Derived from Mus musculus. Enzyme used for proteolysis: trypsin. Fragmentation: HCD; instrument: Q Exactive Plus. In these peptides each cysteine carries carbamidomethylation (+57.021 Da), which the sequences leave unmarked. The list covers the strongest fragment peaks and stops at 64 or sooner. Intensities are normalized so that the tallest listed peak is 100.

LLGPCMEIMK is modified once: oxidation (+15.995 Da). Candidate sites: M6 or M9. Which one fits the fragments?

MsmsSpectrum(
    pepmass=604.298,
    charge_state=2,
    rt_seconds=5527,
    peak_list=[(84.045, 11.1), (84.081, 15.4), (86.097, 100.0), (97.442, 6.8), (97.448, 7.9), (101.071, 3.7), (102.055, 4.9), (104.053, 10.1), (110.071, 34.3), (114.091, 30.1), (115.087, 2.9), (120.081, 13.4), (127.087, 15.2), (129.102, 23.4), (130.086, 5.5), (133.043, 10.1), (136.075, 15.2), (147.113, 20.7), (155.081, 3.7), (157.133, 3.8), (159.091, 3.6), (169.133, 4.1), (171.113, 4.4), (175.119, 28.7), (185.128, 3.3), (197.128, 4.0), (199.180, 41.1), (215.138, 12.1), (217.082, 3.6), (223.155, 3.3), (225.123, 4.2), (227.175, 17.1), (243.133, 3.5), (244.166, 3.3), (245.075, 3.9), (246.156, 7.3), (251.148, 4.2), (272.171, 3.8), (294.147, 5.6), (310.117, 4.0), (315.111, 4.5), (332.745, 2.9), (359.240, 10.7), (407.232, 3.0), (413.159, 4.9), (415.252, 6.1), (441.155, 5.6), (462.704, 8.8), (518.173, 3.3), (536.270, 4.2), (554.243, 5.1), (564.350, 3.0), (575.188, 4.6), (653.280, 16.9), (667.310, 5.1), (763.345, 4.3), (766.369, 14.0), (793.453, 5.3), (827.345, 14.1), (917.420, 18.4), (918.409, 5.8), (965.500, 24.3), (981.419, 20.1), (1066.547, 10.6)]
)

A modification at M9 accounts for y2 at 294.147, y3 at 407.232 and y4 at 536.270, whereas one at M6 does not. Site: M9. Peptide: LLGPCMEIM[Oxidation]K.

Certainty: confident
Peaks accounted for: 147.11 y1 +K; 294.15 y2 +M[Oxidation]; 407.23 y3 +I; 536.27 y4 +E; 667.31 y5 +M; 827.35 y6 +C; 462.70 y7++ +P; 981.42 y8 +G; 227.18 b2 +LL; 129.10 y1-H2O; 130.09 y1-NH3; 763.35 y6-CH4SO; 917.42 y8-CH4SO; 199.18 a2; 315.11 int. GPC; 518.17 int. PCME; 84.05 immonium E-H2O; 84.08 immonium K-NH3; 86.10 immonium L/I; 102.06 immonium E; 104.05 immonium M; 133.04 immonium C(cam)